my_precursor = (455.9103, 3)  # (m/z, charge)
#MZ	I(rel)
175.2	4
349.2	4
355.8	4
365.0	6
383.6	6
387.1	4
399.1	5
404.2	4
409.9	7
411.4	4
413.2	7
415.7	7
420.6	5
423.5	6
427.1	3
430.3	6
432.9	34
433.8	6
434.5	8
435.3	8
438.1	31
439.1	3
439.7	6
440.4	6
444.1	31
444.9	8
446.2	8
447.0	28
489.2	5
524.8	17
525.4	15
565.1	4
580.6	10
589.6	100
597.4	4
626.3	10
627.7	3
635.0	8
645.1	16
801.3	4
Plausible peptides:
1) STEALGNKLYNR, confident
Chemical formula: C58H96N18O20
Monoisotopic mass: 1364.7048 Da
Error: +3.1 ppm
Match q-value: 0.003
Precursor neutral mass: 1364.709 Da
What each peak is: y1 (175.2); y6^2+ (404.2); y7^2+ (432.9); y3-17 (435.3); y8^2+ (489.2); y9^2+ (524.8); y10-18^2+ (580.6); y10^2+ (589.6); b8 (801.3)

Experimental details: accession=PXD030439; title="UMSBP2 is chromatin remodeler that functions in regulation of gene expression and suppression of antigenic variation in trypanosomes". Organism: Trypanosoma brucei. The sample: material: cell lysate; treatment: affinity pull-down with TbUMSBP2 bait; extract: high-salt eluate, SDS-PAGE gel band, tryptic digest. Proteolytic enzyme: trypsin. Mass spectrometer LTQ Orbitrap, fragmentation CID. Fragment tolerance: 0.5 m/z.